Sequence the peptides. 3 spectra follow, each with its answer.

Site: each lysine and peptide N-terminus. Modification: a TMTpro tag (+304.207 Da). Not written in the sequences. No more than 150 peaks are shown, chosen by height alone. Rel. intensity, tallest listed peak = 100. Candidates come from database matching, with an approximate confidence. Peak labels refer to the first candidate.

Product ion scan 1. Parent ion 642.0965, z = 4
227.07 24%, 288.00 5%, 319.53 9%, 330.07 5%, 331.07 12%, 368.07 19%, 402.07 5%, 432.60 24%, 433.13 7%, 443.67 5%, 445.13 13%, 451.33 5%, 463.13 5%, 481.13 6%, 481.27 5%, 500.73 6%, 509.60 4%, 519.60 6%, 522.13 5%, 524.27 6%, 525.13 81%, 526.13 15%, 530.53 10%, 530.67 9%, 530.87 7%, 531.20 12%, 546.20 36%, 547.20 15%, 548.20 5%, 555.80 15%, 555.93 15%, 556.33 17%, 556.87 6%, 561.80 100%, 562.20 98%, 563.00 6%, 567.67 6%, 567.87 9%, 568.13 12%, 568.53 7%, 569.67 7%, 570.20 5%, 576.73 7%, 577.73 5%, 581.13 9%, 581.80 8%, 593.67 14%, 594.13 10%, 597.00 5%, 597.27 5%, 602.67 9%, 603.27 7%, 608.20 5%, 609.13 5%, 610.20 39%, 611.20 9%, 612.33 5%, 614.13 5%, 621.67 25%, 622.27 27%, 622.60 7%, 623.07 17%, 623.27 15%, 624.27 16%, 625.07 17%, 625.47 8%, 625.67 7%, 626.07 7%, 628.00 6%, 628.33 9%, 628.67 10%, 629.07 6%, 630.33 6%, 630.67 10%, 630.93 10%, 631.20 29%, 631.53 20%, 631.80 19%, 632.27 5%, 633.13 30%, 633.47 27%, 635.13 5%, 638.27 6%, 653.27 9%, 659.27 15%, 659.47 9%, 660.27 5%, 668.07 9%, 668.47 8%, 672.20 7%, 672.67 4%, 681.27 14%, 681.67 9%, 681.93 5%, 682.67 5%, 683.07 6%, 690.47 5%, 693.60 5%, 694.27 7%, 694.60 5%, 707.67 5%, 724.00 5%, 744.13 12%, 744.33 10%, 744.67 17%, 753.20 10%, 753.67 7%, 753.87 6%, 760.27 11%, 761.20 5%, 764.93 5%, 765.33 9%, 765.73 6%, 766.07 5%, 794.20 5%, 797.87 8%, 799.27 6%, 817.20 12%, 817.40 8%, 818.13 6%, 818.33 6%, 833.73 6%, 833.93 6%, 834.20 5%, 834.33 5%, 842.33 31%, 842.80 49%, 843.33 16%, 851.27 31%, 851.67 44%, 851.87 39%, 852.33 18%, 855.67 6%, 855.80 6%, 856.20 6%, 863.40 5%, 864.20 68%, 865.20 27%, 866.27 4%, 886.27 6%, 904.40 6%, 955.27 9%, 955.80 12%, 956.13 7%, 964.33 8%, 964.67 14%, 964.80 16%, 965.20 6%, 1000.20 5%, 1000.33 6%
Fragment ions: 331.07 = y3 | 445.13 = y4 | 525.13 = b2 | 526.13 = b2 iso1 | 546.20 = y5 | 547.20 = y5 iso1 | 602.67 = y11²⁺ | 610.20 = a3 | 638.27 = b3 | 653.27 = y12²⁺ | 659.27 = y6 | 681.27 = b10²⁺ | 753.20 = y14²⁺ | 760.27 = y7 | 761.20 = y7 iso1 | 817.20 = y8 | 851.67 = y16²⁺ | 864.20 = b5 | 865.20 = b5 iso1 | 904.40 = y9 | 964.67 = y18²⁺
Peptide: GYLPEPVTVTWNSGTLTNGVR
Match probability: 99%
PTMs: only the fixed ones | Molecular formula: C109[13C]7H182N28[15N]2O35 | Theoretical neutral mass: 2564.3559 Da | Share of listed intensity explained: 24%

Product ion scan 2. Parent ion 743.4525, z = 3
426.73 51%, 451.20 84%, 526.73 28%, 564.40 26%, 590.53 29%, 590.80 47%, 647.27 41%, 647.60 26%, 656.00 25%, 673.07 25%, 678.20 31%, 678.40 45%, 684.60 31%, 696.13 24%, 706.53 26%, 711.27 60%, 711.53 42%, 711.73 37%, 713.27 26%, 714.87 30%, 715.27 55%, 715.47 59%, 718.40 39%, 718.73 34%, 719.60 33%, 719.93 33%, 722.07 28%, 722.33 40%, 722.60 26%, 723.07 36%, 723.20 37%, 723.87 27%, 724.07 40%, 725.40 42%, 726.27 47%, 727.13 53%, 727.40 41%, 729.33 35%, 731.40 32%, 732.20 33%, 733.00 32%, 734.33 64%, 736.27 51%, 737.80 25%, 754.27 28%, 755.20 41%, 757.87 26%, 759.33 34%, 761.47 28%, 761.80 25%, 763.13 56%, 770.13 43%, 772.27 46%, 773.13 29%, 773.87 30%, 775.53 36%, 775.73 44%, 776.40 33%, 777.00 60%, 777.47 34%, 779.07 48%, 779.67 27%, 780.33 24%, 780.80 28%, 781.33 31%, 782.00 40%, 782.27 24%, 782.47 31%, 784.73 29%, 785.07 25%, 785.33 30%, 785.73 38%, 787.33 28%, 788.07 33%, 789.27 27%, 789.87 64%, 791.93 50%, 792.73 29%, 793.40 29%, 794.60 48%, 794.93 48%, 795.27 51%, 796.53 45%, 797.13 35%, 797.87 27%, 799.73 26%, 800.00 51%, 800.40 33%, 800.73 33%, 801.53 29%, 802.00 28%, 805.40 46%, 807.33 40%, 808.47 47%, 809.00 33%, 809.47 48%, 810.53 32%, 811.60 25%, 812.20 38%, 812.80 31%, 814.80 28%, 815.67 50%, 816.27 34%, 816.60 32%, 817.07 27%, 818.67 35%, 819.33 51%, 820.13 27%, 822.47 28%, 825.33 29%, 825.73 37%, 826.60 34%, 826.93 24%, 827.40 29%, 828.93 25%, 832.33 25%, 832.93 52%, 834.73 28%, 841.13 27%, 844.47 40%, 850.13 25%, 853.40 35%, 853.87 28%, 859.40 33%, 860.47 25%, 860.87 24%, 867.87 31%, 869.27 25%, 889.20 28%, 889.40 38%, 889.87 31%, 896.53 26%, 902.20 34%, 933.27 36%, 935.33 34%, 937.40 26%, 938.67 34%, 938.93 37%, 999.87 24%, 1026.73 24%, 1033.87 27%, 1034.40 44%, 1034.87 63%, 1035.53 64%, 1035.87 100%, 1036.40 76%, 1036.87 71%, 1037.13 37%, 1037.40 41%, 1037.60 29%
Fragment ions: 451.20 = y1 | 564.40 = y2 | 647.60 = b6²⁺ | 678.40 = y3 | 711.53 = b7²⁺ | 832.93 = b9²⁺
Peptide: KDLSQLQENLK
Match probability: 90%
PTMs: only the fixed ones | Molecular formula: C80[13C]21H173N19[15N]6O29 | Theoretical neutral mass: 2227.3358 Da | Share of listed intensity explained: 5% | Protein match: Cell division cycle and apoptosis regulator protein 1 (CCAR1, Q8IX12)

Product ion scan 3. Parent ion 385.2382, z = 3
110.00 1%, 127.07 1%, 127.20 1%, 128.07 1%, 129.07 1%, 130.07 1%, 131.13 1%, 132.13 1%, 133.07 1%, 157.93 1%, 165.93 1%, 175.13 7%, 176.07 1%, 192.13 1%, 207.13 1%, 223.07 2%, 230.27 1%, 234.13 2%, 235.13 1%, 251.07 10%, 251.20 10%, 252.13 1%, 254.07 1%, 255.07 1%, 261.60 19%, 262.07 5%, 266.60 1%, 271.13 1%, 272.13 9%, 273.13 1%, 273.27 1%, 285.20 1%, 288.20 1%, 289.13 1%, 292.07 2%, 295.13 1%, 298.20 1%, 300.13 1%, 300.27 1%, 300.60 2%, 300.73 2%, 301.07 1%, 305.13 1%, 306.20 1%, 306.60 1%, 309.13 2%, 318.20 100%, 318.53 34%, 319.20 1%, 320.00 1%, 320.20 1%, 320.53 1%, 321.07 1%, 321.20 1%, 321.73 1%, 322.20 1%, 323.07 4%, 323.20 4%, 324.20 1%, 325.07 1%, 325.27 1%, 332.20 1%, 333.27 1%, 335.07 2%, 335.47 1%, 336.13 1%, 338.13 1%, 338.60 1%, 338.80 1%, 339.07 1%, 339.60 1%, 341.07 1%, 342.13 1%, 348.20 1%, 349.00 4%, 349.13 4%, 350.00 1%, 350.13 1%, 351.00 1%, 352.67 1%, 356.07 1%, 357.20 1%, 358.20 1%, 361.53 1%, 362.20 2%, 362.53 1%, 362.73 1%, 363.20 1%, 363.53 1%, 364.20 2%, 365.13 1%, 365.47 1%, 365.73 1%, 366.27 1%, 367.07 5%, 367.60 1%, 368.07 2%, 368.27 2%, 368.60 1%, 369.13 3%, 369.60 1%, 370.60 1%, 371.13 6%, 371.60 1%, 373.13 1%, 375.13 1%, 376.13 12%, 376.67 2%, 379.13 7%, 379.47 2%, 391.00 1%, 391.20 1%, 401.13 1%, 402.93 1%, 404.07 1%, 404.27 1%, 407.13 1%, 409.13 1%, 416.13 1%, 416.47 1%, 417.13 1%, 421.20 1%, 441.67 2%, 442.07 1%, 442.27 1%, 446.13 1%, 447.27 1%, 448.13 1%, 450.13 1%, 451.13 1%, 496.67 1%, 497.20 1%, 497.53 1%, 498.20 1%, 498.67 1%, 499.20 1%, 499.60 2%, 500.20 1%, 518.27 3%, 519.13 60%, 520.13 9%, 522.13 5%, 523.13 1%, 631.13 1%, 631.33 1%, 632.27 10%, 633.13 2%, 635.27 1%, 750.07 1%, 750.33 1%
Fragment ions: 175.13 = y1 | 251.07 = y6³⁺ | 261.60 = y4²⁺ | 272.13 = y2 | 318.20 = y5²⁺ | 379.47 = precursor-H2O³⁺ | 441.67 = b5²⁺ | 519.13 = b2 | 520.13 = b2 iso1 | 522.13 = y4 | 523.13 = y4 iso1 | 632.27 = b3 | 633.13 = b3 iso1
Peptide: VDLHLPR
Match probability: 90%
PTMs: only the fixed ones | Molecular formula: C46[13C]7H89N13[15N]2O13 | Theoretical neutral mass: 1152.6940 Da | Share of listed intensity explained: 54%

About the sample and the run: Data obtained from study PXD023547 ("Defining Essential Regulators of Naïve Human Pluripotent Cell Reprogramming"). Organism(s): Homo sapiens. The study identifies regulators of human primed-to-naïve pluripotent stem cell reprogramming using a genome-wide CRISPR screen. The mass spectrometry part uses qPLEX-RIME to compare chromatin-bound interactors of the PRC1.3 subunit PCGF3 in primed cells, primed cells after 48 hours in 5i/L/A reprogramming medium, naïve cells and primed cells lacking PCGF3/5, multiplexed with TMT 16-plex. Recorded for this sample: material: pluripotent stem cell chromatin; extract: anti-PCGF3+5 chromatin immunoprecipitation (RIME). The digestion used trypsin. How were the spectra acquired? On Orbitrap Fusion Lumos, using CID. Fragment masses are of low resolution, good to about 0.5 m/z.